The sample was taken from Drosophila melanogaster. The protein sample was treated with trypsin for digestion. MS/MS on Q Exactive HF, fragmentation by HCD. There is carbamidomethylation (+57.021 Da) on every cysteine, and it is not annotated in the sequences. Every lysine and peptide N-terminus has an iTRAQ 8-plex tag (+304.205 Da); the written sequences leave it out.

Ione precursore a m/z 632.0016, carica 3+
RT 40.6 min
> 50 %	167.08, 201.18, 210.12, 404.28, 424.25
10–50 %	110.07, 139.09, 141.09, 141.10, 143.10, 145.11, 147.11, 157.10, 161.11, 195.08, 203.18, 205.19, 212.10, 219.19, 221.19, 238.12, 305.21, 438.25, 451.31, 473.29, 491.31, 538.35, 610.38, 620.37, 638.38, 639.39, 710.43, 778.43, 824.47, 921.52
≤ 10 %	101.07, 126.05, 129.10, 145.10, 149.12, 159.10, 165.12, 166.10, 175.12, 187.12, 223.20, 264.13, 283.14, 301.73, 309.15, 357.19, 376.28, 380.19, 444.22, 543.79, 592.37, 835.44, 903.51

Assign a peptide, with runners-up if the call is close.
VSFAS[Phospho]PPNATSK
Assignment confidence: confident

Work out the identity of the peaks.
{"451.31": "y1", "538.35": "y2", "639.39": "y3", "710.43": "y4", "824.47": "y5", "921.52": "y6", "404.28": "b1", "491.31": "b2", "638.38": "b3", "903.51": "y6-H2O", "473.29": "b2-H2O", "620.37": "b3-H2O", "778.43": "b5-H3PO4", "376.28": "a1", "610.38": "a3", "283.14": "internal PNA", "309.15": "internal PPN", "380.19": "internal PPNA", "305.21": "whole tag"}

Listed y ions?
y1, y2, y3, y4, y5 and y6.

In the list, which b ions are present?
b1, b2 and b3.

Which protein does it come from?
Secretory 16, isoform I (Sec16, X2JEM2), residues 1638 to 1649.